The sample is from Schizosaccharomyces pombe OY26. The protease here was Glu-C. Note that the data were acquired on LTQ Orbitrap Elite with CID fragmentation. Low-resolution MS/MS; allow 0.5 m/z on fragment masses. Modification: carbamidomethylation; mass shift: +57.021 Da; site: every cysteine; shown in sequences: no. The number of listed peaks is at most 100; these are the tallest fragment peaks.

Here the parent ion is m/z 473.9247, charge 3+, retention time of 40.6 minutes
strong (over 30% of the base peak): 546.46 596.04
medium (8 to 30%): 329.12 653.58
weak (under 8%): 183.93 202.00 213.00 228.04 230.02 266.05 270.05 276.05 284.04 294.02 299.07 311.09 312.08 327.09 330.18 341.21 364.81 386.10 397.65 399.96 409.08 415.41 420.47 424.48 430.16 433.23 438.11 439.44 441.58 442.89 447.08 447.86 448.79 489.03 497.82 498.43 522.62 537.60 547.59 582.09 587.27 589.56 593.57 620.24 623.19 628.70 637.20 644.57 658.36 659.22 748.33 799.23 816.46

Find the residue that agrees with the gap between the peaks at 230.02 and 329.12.
The spacing of 99.10 matches valine (V), whose residue mass is 99.07.

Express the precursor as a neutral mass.
First m/z − 1.00728, then × 3: 1418.752 Da.

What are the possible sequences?
- NDVPLRYGTKKE, very high

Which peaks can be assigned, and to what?
441.58 [y7++] | 497.82 [y8++] | 546.46 [y9++] | 364.81 [y9+++] | 596.04 [y10++] | 397.65 [y10+++] | 653.58 [y11++] | 230.02 [b2] | 329.12 [b3] | 637.20 [b11++]

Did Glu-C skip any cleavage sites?
No, none.

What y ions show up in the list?
y7, y8, y9, y10 and y11.